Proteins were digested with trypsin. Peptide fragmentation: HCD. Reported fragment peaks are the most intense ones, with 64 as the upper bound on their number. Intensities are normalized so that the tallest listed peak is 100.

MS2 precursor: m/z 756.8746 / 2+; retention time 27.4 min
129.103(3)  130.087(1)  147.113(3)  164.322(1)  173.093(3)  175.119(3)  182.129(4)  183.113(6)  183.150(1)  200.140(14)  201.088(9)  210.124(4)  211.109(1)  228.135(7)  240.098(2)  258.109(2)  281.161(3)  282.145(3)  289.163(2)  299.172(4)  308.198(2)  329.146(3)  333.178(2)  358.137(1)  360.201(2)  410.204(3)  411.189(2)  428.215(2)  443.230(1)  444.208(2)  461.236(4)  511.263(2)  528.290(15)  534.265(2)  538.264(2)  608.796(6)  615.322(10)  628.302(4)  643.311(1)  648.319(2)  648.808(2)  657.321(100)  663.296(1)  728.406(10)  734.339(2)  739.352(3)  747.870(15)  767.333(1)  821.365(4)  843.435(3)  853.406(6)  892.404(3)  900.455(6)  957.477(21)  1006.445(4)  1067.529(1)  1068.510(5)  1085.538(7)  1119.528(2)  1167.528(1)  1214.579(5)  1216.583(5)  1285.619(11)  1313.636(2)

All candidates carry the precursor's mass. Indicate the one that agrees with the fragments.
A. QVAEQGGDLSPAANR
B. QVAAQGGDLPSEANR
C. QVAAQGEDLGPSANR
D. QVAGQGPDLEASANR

A, sequence QVAEQGGDLSPAANR. Ion matches (b and y): 16 for A, 8 for B, 8 for C and 8 for D.

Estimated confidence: 0.99
Interpreted peaks:
- 957.477: y10
- 528.290: y5
- 747.870: parent-H2O(2+)
- 200.140: a2
- 1285.619: y13
- 728.406: y7
- 615.322: y6
- 228.135: b2
- 1085.538: y11
- 900.455: y9
- 1214.579: y12
- 1068.510: y11-NH3
- 210.124: b2-H2O
- 299.172: b3
- 281.161: b3-H2O
- 282.145: b3-NH3
- 175.119: y1
- 410.204: b4-H2O
- 843.435: y8
- 329.146: int AEQ
- 428.215: b4
- 411.189: b4-NH3
- 289.163: y2
- 258.109: int EQ
- 534.265: y11-H2O(2+)
- 360.201: y3
- 240.098: int EQ-H2O
- 511.263: y5-NH3
- 538.264: b5-H2O
- 211.109: b2-NH3
- 767.333: b8-H2O
- 358.137: int QGGD
- 1067.529: y11-H2O
- 643.311: y13(2+)
Likely co-fragmented peptide: AEPPLNASASDQGEK, 2+, precursor 757.36. Ions: y1 147.113, b2 201.088, y3 333.178, y4 461.236, y6 663.296, y8 821.365, y9 892.404, y10 1006.445, y11 1119.528, y12 1216.583, y13 1313.636